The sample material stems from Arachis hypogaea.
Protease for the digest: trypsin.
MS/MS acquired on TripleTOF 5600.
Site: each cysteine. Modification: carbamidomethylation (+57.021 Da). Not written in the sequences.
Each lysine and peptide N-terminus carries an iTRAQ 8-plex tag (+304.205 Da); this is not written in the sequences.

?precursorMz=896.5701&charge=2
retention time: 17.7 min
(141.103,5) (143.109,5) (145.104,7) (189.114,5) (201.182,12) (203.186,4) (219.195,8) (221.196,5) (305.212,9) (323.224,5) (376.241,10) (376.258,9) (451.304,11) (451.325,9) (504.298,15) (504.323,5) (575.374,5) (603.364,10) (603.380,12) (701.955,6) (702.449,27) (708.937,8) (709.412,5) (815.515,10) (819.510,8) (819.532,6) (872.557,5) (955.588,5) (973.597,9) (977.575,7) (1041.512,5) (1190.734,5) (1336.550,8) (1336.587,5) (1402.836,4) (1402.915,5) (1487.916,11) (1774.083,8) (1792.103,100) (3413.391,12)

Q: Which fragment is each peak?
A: tag ion = 305.212, y1 = 451.325, b2 = 504.298, a3 = 575.374, b3 = 603.380, b4 = 702.449, y11(2+) = 708.937, b5 = 815.515, y5 = 819.532, b6 = 872.557, b7-H2O = 955.588, b7 = 973.597, y7 = 977.575

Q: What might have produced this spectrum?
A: AQVVIGTPGTIK
Match confidence: 99%
Could also be: nothing close

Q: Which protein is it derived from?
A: Helicase ATP-binding domain-containing protein (Ahy_B02g060670, A0A445AJ00), residues 272 to 283 (not unique: other genes encoding it, 5).

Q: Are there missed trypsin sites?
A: No site was missed.

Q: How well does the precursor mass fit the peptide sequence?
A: Error in ppm: +9.9 (calculated m/z 896.5612).

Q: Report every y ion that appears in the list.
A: y1, y5, y7 and y11.